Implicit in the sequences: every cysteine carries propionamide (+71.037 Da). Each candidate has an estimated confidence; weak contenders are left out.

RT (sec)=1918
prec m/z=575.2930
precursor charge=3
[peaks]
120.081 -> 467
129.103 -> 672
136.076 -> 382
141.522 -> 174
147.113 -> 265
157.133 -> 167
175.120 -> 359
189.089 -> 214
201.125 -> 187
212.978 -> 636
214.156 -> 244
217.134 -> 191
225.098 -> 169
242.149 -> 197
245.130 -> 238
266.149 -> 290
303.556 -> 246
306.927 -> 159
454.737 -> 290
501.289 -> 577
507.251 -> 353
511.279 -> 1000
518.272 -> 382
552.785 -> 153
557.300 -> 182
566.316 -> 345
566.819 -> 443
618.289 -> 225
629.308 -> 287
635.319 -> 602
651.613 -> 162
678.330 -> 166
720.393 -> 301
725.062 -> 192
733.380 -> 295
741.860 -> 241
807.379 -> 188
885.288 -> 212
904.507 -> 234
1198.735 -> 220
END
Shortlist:
* QLPPAPEEQVQSTSGR (90%)
Modifications: none
Calculated monoisotopic mass: 1722.8537 Da
Error: +2.0 ppm
Intensity explained: 23%
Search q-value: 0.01
From protein: Ladinin 1 (LAD1, A0A3S5ZP82)
Residues: 108-123
Stretches of unproven order: Q1-L2, P3-E7, E8-V10, S12-G15
Labelled peaks: y1 = 175.12, a2 = 214.16, b2 = 242.15, int. PPA = 266.15, y5 = 507.25, y6-NH3 = 618.29, y6 = 635.32, b7 = 733.38, y14(2+) = 741.86

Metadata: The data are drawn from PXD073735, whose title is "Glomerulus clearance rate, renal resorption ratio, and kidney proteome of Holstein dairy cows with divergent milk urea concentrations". Sampled organism(s): Bos taurus. Sample details: strain: German Holstein; material: kidney cortex and medulla; medium: total mixed ration, 15% crude protein. The protein sample was treated with trypsin for digestion. Acquired on Q Exactive HF.